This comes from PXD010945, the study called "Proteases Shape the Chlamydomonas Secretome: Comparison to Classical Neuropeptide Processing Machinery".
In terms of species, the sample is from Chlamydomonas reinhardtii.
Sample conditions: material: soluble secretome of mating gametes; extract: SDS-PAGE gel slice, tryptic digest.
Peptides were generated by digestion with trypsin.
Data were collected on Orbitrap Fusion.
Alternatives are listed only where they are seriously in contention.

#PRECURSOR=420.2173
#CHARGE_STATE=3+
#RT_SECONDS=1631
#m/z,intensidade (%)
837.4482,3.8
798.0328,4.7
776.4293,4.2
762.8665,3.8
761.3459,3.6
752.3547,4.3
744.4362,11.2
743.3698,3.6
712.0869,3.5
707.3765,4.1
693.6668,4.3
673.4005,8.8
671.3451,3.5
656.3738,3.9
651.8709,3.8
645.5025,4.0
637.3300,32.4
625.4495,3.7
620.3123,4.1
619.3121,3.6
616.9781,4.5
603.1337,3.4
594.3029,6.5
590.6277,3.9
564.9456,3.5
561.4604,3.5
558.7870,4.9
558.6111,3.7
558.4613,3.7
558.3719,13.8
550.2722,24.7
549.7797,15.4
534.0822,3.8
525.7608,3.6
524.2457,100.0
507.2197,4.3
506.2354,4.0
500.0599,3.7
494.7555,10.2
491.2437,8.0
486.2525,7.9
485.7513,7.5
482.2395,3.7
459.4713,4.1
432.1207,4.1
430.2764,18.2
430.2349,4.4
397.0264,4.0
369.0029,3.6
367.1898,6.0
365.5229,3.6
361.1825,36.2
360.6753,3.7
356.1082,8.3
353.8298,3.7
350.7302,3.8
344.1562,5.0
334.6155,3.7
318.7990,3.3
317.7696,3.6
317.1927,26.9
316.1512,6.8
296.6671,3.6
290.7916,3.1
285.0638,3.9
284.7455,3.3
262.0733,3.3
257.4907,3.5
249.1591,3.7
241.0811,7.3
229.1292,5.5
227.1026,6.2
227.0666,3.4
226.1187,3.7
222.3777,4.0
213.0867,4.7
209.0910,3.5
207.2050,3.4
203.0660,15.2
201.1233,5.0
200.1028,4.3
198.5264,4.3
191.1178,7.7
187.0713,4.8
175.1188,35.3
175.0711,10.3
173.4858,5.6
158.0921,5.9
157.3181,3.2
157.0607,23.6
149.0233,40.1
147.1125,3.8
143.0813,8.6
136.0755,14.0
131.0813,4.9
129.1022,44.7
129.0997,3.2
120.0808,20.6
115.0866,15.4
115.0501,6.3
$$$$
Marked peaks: 175.1188 [y1 +R], 317.1927 [y3 +AA], 430.2764 [y4 +L], 558.3719 [y5 +K], 673.4005 [y6 +D], 744.4362 [y7 +A], 430.2349 [y8++ +D], 494.7555 [y9++ +E], 558.7870 [y10++ +Q], 594.3029 [y11++ +A], 143.0813 [b2 +AA], 158.0921 [y1-NH3], 229.1292 [y2-NH3], 656.3738 [y6-NH3], 485.7513 [y9-H2O++], 549.7797 [y10-H2O++], 550.2722 [y10-NH3++], 115.0866 [a2], 486.2525 [y9-H2O++ isotope]
First choice: AAQEDADKLAAR (firm)
Modifications: none; Monoisotopic mass: 1257.6313 Da; Precursor error: -1.0 ppm; Explained intensity: 27%; Bonds covered: 10 of 11; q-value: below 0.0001; Protein match: BRO1 domain-containing protein (CHLRE_01g004350v5, A0A2K3E4X9); Taxon: Chlamydomonas reinhardtii; Precursor neutral mass: 1257.630 Da; Stretches of unproven order: none